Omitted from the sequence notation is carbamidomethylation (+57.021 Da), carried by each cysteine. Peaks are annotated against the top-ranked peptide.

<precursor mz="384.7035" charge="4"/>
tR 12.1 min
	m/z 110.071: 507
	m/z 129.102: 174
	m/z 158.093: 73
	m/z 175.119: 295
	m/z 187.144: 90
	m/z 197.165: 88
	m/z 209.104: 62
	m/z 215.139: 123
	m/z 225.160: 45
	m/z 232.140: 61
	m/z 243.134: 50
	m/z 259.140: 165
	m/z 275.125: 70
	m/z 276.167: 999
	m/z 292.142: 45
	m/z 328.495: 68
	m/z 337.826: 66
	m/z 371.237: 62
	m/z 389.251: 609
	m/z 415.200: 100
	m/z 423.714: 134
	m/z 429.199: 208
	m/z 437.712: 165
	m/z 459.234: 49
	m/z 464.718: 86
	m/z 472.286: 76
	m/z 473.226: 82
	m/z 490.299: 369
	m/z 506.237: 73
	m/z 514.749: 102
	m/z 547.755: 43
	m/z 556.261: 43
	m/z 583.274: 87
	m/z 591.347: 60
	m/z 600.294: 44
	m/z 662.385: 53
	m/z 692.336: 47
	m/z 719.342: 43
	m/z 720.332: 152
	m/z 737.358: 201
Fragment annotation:
m/z 175.12: y1 +R
m/z 276.17: y2 +T
m/z 389.25: y3 +L
m/z 490.30: y4 +T
m/z 591.35: y5 +T
m/z 662.39: y6 +A
m/z 600.29: b5
m/z 737.36: b6 +H
m/z 437.71: b7^2 +H
m/z 292.14: b7^3
m/z 473.23: b8^2 +A
m/z 158.09: y1-17
m/z 259.14: y2-17
m/z 371.24: y3-18
m/z 472.29: y4-18
m/z 225.16: b2-17
m/z 583.27: b5-17
m/z 719.34: b6-18
m/z 720.33: b6-17
m/z 429.20: b7-17^2
m/z 464.72: b8-17^2
m/z 514.75: b9-18^2
m/z 187.14: internal TL-28
m/z 209.10: internal HA
m/z 215.14: internal TL
m/z 243.13: internal LE
m/z 275.13: internal HH
m/z 110.07: imm(H)
Interpretation: KLENDHHATTLTR (0.99)
PTMs: none
Calculated monoisotopic mass: 1534.7852 Da
Precursor error: -0.2 ppm
Bond coverage: 8 of 12
Observed mass: 1534.785 Da
Residues whose order the peaks leave open: K1-D5

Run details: Recorded for this sample: run type: standard. Fragmentation technique: HCD. The sample consists of synthetic peptides.